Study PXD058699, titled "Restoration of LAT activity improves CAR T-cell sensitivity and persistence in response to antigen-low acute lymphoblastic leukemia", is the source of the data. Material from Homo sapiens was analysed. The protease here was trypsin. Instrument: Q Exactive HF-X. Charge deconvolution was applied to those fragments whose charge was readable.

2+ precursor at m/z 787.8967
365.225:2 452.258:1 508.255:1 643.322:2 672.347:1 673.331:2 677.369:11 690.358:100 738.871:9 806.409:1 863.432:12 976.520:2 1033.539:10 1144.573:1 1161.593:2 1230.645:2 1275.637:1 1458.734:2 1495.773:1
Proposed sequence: ADLNQGIGEPQSPSR(+6.02)
Probability: 99%
Mods: a heavy SILAC label on R15
Chemical formula: C58[13C]6H105N21O25
Calculated mass: 1573.7792 Da
Matched intensity: 27%
Organism: Homo sapiens
Measured neutral mass: 1573.779 Da
Order not fixed by the main ion series: A1-L3, P10-Q11, P13-R15
Annotated peaks: 365.23: y3, 452.26: y4, 677.37: y6, 806.41: y7, 863.43: y8, 976.52: y9, 1033.54: y10, 1144.57: y11-NH3, 1161.59: y11, 1275.64: y12